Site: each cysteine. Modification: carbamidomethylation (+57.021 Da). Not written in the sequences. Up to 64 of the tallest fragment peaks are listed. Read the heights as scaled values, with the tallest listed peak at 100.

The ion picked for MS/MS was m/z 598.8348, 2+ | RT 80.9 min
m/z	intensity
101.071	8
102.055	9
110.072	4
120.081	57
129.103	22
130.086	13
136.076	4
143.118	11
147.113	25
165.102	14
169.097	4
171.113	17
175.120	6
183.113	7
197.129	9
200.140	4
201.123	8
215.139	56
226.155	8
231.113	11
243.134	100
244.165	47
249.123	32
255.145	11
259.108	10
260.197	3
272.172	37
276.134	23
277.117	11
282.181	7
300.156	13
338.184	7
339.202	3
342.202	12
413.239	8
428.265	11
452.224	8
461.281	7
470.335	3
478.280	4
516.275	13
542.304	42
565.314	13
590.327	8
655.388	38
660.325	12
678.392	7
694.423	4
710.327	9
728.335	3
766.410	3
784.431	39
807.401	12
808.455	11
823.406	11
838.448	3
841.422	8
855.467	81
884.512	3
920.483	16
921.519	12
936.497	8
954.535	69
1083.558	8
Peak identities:
175.12 y1
272.17 y2
428.27 y4
542.30 y5
655.39 y6
784.43 y7
855.47 y8
954.54 y9
243.13 b2
342.20 b3
413.24 b4
255.15 y2-NH3
838.45 y8-NH3
215.14 a2
590.33 prec-NH3^2
143.12 int. VA-CO
171.11 int. VA
197.13 int. VP
300.16 int. EVA
102.06 Imm-E
Best match: LEVAELNGVPR, probability 99%
PTMs: none; Chemical formula: C52H89N15O17; Source protein: Plakophilin-2 (PKP2, Q99959); Position in protein: 431-441; Neutral mass: 1195.655 Da; Order not shown by the fragments: L1-E2, G8-V9

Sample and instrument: Source organism: Homo sapiens. The sample: method: Q Exactive, LC-MS/MS. Proteolysis: trypsin. Precursors were fragmented using HCD.